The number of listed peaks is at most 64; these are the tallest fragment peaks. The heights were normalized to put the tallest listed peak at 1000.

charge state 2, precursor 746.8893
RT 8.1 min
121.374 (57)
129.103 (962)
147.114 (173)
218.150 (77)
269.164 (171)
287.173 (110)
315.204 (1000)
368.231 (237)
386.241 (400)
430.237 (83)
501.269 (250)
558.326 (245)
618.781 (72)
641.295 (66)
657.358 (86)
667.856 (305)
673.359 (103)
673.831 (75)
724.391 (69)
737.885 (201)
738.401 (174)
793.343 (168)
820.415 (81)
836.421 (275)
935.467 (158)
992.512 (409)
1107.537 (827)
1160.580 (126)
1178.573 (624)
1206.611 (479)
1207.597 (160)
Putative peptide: GTKVDGVYDKDPAK [confident, 99%]
Formula: C65H105N17O23 | Monoisotopic mass: 1491.7569 Da | Intensity explained: 89% | Backbone bonds with an ion: 11 of 13 | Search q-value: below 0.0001 | From protein: Uridylate kinase (pyrH, A0A4P6HH07)
Labelled peaks:
121.374 (57) (?)
129.103 (962) (y1-H2O)
147.114 (173) (y1)
218.150 (77) (y2)
269.164 (171) (b3-H2O)
287.173 (110) (b3)
315.204 (1000) (y3)
368.231 (237) (b4-H2O)
386.241 (400) (b4)
430.237 (83) (y4)
501.269 (250) (b5)
558.326 (245) (y5)
618.781 (72) (?)
641.295 (66) (?)
657.358 (86) (b7)
667.856 (305) (y12^2+)
673.359 (103) (y6)
673.831 (75) (b13^2+)
724.391 (69) (?)
737.885 (201) (p-H2O^2+)
738.401 (174) (?)
793.343 (168) (?)
820.415 (81) (b8)
836.421 (275) (y7)
935.467 (158) (?)
992.512 (409) (y9)
1107.537 (827) (y10)
1160.580 (126) (b11-H2O)
1178.573 (624) (b11)
1206.611 (479) (y11)
1207.597 (160) (?)

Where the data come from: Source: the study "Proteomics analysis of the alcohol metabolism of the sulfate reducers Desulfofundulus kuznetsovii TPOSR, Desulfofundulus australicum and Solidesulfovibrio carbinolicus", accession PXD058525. Sample conditions: material: cells; genotype: wild type; treatment: electron donor: ethanol; dose: 20 mM; medium: sulfate basal medium with cobalt and vitamin B12; time: mid-exponential phase. Digestion of the proteins employed trypsin. Measured on Orbitrap Exploris 480 (HCD).